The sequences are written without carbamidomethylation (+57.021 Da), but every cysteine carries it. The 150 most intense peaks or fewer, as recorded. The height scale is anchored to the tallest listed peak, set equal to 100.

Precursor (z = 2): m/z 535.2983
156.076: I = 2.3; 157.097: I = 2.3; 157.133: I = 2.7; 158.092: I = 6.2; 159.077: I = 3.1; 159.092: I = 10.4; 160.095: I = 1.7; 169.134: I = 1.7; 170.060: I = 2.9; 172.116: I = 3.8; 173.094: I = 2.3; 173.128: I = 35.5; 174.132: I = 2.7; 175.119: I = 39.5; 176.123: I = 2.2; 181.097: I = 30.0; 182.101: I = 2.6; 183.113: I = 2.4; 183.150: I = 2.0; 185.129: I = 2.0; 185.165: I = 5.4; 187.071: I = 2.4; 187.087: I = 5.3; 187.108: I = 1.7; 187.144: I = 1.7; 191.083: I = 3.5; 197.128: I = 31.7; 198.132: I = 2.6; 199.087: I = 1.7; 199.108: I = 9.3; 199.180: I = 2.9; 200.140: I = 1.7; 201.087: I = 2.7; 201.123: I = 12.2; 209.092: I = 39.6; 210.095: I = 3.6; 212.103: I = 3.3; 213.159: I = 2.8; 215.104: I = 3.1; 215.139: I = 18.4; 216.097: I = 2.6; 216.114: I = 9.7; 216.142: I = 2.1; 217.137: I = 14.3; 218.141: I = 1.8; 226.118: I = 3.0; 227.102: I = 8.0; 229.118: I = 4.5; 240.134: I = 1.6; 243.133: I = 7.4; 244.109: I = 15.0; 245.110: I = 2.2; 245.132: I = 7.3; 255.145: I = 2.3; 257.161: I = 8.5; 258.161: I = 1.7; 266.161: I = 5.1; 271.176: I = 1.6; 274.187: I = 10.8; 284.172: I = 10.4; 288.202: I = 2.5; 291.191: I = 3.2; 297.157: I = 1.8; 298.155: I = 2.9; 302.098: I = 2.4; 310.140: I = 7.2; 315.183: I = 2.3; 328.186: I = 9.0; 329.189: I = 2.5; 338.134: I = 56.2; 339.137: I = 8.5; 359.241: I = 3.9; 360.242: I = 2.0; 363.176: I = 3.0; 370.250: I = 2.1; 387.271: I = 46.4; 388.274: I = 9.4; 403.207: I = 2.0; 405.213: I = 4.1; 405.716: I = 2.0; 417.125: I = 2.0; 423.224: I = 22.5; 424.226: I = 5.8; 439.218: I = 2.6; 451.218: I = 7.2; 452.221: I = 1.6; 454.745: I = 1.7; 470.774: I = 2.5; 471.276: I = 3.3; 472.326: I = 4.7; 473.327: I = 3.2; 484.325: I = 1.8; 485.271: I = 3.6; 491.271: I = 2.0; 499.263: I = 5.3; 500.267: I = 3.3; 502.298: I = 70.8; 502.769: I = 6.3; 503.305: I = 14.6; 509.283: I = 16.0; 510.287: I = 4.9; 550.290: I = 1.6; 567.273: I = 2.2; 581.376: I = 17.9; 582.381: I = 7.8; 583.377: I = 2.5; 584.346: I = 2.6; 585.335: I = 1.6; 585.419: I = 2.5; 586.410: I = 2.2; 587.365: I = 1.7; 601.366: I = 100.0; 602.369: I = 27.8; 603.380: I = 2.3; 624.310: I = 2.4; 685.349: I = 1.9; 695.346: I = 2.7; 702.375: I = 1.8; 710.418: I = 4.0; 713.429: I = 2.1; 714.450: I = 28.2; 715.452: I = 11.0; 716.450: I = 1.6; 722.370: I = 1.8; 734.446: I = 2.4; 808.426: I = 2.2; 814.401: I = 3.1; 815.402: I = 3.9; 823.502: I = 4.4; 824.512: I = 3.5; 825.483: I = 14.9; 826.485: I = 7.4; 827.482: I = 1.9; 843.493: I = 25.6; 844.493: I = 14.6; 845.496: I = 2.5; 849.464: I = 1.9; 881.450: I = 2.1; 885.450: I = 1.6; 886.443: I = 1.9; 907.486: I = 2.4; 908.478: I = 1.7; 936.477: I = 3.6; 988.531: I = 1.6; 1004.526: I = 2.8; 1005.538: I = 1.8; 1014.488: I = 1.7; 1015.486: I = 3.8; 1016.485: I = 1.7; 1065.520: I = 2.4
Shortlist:
1. EPEIVDLVR (firm)
Modified residues: none; Theoretical neutral mass: 1068.5815 Da; Error: +0.5 ppm; Share of listed intensity explained: 56%; Bond coverage: 8 of 8; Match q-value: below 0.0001; Protein match: UDP-N-acetylglucosamine 1-carboxyvinyltransferase (murA, Q5LL90); Residues: 191-199; Species: Ruegeria pomeroyi; Neutral mass: 1068.582 Da; Residues the ladder does not order: none
Ions assigned:
mz,ion
158.09,y1-NH3
175.12,y1
176.12,y1 M+1
185.17,internal IV-CO
187.11,internal VD-CO
199.11,a2
209.09,b2-H2O
210.10,b2-H2O M+1
213.16,internal IV
215.10,internal VD
215.14,internal EI-CO
216.14,internal EI-CO M+1
227.10,b2
229.12,internal DL
243.13,internal EI
257.16,y2-NH3
274.19,y2
328.19,internal IVD
329.19,internal IVD M+1
338.13,b3-H2O
339.14,b3-H2O M+1
387.27,y3
388.27,y3 M+1
451.22,b4-H2O
452.22,b4-H2O M+1
470.77,y8^2+
485.27,y4-NH3
502.30,y4
503.31,y4 M+1
550.29,b5-H2O
601.37,y5
602.37,y5 M+1
714.45,y6
715.45,y6 M+1
716.45,y6 M+2
825.48,y7-H2O
826.49,y7-H2O M+1
827.48,y7-H2O M+2
843.49,y7
844.49,y7 M+1
845.50,y7 M+2
Apparently also in the isolation window: TVGWVSQWKEQLADPQHK/4 at m/z 535.02, with b2 201.12, y2 284.17, y4 509.28, y5 624.31, y6 695.35, y7 808.43

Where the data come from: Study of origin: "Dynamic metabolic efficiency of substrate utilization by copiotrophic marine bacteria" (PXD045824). The study covers Alteromonas macleodii and Ruegeria pomeroyi DSS-3. The sample: strain: DSS-3; material: cells; medium: glucose + acetate. Enzyme used for proteolysis: trypsin. Run on Orbitrap Fusion.